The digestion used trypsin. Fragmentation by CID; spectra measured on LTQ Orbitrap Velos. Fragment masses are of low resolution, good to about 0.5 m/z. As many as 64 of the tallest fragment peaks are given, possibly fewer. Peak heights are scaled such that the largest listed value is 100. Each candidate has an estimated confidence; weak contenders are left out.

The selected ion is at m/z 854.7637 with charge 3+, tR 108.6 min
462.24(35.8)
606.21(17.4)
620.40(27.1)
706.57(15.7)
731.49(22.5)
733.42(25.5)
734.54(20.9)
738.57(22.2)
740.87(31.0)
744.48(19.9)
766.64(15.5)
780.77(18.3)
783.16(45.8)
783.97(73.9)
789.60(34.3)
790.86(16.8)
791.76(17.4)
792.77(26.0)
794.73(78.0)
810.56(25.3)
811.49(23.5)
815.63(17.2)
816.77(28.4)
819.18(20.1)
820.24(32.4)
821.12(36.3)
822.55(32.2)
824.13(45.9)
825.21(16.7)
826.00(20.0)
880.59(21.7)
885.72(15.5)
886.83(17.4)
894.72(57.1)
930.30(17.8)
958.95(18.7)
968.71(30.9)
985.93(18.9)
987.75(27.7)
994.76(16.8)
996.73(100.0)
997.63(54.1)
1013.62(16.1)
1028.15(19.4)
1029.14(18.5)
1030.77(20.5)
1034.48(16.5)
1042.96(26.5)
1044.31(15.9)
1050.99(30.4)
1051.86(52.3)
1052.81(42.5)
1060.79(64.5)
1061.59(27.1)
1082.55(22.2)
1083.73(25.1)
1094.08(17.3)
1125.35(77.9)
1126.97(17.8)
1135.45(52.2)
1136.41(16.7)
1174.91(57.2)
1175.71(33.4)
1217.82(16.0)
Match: TLVEQGFTVPEIQTTFGTIPAFK + a calcium ion in place of two protons (+37.947 Da) (site open)
Confidence: 90%
Other possibilities: none found
Fragment matches:
y4: 462.24
y11^2: 606.21
b11^2: 620.40
y7: 733.42
b13^2: 740.87
b14^2: 791.76
y14^2: 794.73
y8: 880.59
y16^2: 894.72
b18^2: 994.76
y18^2: 996.73
b19^2: 1050.99
y19^2: 1060.79
y10: 1082.55
y20^2: 1125.35
b21^2: 1135.45
y21^2: 1174.91